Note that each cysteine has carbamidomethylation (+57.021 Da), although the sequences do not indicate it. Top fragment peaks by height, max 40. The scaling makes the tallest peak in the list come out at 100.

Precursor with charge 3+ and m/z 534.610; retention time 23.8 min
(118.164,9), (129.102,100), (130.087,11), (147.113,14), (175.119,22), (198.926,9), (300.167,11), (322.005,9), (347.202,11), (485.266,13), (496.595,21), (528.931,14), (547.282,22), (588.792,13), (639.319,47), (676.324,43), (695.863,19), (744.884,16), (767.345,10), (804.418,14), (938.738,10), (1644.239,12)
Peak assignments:
175.12  y1
347.20  y3
496.60  y13^3+
528.93  p-NH3^3+
547.28  y5
588.79  y10^2+
639.32  y11^2+
676.32  y6
695.86  y12^2+
804.42  y7
Plausible peptides:
- NPLTKEDKEAETAR (confident)
Monoisotopic mass: 1600.8057 Da
Intensity explained: 50%
Backbone bonds with an ion: 9 of 13
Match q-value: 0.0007
Precursor neutral mass: 1600.808 Da

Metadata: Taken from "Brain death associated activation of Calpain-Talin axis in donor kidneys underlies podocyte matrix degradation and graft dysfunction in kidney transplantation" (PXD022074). The sample comes from Homo sapiens. Experimental condition: run type: fraction series; material: kidney cortex biopsy, pooled; fraction: gel slice 12. Enzyme: trypsin. The instrument was Q Exactive HF.